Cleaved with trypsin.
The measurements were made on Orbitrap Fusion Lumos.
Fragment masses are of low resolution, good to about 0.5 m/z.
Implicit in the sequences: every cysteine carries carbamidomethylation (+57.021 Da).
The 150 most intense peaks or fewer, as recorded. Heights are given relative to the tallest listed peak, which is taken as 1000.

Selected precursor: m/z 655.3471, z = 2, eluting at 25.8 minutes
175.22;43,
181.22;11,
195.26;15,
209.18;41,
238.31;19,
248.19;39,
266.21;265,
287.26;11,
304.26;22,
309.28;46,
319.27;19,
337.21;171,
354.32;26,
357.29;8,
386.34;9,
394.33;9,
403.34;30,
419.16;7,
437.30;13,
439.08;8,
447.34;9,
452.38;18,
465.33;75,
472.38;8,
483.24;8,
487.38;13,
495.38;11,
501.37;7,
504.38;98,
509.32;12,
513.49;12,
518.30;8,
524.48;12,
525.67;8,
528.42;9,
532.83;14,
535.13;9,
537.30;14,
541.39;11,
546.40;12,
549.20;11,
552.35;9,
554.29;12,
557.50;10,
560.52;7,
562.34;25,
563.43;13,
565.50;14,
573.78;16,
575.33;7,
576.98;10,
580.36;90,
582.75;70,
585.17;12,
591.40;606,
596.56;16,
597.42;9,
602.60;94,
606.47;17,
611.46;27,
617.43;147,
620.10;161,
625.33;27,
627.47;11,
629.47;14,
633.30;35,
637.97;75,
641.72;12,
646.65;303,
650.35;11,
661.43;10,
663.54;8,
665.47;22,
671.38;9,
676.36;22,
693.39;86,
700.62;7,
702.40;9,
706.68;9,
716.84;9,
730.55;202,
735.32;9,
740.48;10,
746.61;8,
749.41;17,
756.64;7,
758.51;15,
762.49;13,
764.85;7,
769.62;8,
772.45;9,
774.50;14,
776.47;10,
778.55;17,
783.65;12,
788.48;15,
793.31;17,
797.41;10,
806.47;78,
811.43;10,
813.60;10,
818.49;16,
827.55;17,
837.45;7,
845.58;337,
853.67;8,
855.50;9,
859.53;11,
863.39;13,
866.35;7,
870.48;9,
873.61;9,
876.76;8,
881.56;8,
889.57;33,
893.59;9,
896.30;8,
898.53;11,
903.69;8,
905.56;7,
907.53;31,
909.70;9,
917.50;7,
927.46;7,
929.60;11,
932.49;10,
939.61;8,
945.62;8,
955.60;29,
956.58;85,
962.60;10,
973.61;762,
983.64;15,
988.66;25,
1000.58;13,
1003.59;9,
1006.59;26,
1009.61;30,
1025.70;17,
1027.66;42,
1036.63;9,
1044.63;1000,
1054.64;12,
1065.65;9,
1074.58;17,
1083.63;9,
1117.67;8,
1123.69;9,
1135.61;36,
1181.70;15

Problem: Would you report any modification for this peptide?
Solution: No, none.

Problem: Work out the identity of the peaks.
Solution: 175.22 = y1, 248.19 = b3-H2O, 266.21 = b3, 304.26 = y2, 309.28 = a4, 337.21 = b4, 403.34 = y3, 465.33 = b5, 504.38 = y4, 562.34 = b6-H2O, 580.36 = b6, 591.40 = y10²⁺, 617.43 = y5, 620.10 = y11²⁺, 646.65 = prec-H2O²⁺, 665.47 = a7, 676.36 = b7-NH3, 693.39 = b7, 730.55 = y6, 806.47 = b8, 845.58 = y7, 889.57 = b9-H2O, 907.53 = b9, 955.60 = y8-H2O, 956.58 = y8-NH3, 973.61 = y8, 988.66 = b10-H2O, 1006.59 = b10, 1027.66 = y9-NH3, 1044.63 = y9, 1135.61 = b11

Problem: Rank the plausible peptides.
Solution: AGHAQDIITVER (99%)

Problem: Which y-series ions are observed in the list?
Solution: y1, y2, y3, y4, y5, y6, y7, y8, y9, y10 and y11.

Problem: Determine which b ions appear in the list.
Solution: b3, b4, b5, b6, b7, b8, b9, b10 and b11.

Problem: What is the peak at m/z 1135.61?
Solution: The annotation at m/z 1135.61 is b11, which stands for the first 11 residues (AGHAQDIITVE), charge 1+.

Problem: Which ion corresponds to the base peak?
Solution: The peak at m/z 1044.63 is assigned to y9, which represents the last 9 residues (AQDIITVER), charge 1+.